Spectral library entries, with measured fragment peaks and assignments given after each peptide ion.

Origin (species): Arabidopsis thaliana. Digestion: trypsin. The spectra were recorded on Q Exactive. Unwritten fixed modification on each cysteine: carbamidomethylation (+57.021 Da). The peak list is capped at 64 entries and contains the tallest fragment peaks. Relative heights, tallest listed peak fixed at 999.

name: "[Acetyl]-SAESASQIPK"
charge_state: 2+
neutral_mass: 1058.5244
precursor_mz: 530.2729
mz_array: [244.167,201.088,183.078,730.410,572.343,643.377,330.131,147.113,173.093,129.103,399.153,246.197,226.156,243.472,216.099,374.168,859.448,242.162,270.109,244.863,487.256,356.158,241.491,720.087,246.887,357.250,202.603,470.189,184.392,720.240,199.589,182.626,241.462,246.913,740.945,181.776,200.566,155.082,734.035,244.889,159.078,201.610,181.337,726.829,203.121,183.531,184.376,199.608,248.234,130.087,181.792,202.584,459.257,239.509,120.082,251.022,223.769,128.332,181.322,236.905,240.200,381.142,184.844,199.086]
intensity_array: [999,556,519,474,225,203,186,182,180,175,173,173,157,155,153,152,145,143,137,133,131,115,106,93,75,71,69,69,67,66,64,64,62,62,59,57,54,51,48,46,46,44,44,44,43,43,42,42,41,40,40,37,37,35,35,35,34,34,34,33,33,32,32,32]
ion: ["y_2","b_2","b_2-H2O","y_7","y_5","y_6","b_3","y_1","a_2","y_1-H2O","b_4-H2O",null,"y_2-H2O",null,"SQ internal","SASQ internal","y_8",null,null,null,null,null,null,null,null,"y_3",null,"b_5-H2O",null,null,null,null,null,null,null,null,null,null,null,null,"SA internal",null,null,null,null,null,null,null,null,"y_1-NH3",null,null,null,null,null,null,null,null,null,null,null,null,null,null]
Reliability: confident

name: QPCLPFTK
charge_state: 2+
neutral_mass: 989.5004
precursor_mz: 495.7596
mz_array: [732.392,187.088,492.285,120.082,175.120,369.124,129.103,230.130,603.349,147.114,258.124,389.253,132.082,185.166,504.273,136.076,130.087,130.066,248.161,778.378,187.145,486.754,159.093,201.124,663.350,133.044,714.383,208.109,725.348,481.226,246.130,181.097,183.114,215.139,143.118,173.129,550.264,209.093,170.061,490.273,697.354,213.161,159.077,245.130,756.412,346.176,641.293,158.094,183.150,442.282,646.384,605.370,185.092,765.400,775.424,157.134,328.187,288.204,217.135,230.152,233.130,371.241,506.281,199.181]
intensity_array: [999,588,470,464,444,433,419,417,415,325,325,321,271,245,234,226,225,211,204,203,177,168,163,160,153,151,149,143,138,126,126,123,119,117,116,106,105,105,103,94,93,90,88,88,85,84,83,83,82,80,80,78,78,76,74,70,70,69,69,68,67,67,66,63]
ion: [null,null,"y_4","F immonium",null,"b_3-NH3","y_1-H2O",null,null,"y_1",null,null,null,null,null,null,"y_1-NH3",null,"y_2",null,null,"precursor-H2O^2+",null,null,null,"C(cam) immonium",null,"b_2-H2O","b_6-H2O","b_4-H2O",null,null,null,null,null,null,null,"b_2-NH3",null,null,null,null,null,null,null,"PFT internal",null,null,null,null,null,"y_5",null,"y_6",null,null,null,null,null,"y_2-H2O",null,null,null,null]
Reliability: confident